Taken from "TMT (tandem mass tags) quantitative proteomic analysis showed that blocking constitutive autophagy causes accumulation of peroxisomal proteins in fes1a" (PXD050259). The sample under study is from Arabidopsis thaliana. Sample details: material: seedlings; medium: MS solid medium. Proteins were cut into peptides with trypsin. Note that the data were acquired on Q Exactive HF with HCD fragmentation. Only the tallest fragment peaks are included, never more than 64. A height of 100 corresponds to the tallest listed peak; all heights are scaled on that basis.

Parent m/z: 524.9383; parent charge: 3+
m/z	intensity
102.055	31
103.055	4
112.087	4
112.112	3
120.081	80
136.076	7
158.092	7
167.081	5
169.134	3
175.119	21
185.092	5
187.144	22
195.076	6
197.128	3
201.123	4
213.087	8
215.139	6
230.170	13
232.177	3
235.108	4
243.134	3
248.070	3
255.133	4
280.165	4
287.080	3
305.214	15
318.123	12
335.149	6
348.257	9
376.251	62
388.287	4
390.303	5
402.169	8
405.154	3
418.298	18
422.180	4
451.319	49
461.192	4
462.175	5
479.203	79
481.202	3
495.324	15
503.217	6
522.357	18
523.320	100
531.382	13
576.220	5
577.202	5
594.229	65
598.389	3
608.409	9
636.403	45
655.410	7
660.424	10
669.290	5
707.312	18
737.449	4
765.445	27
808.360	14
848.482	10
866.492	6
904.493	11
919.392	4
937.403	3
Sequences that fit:
1. (+304.21)-AFLETLDGSC(+57.02)R (near certain)
Modifications: a TMTpro tag on the N-terminus and carbamidomethylation on C10
Calculated mass: 1571.7938 Da
Intensity explained: 75%
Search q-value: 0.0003
Annotated peaks: immonium E 102.055, immonium R-NH3 112.087, immonium F 120.081, y1-NH3 158.092, y1 175.119, TL-CO internal 187.144, TL-H2O internal 197.128, TL internal 215.139, LE internal 243.134, SC(+57.02) internal 248.070, intact tag 305.214, y2-NH3 318.123, y2 335.149, a1 348.257, b1 376.251, y3-NH3 405.154, y3 422.180, y4-H2O 461.192, y4-NH3 462.175, y4 479.203, a2 495.324, b2 523.320, y5-H2O 576.220, y5-NH3 577.202, y5 594.229, a3 608.409, b3 636.403, y6 707.312, a4 737.449, b4 765.445, y7 808.360, b5-H2O 848.482, b5 866.492, y8-H2O 919.392, y8 937.403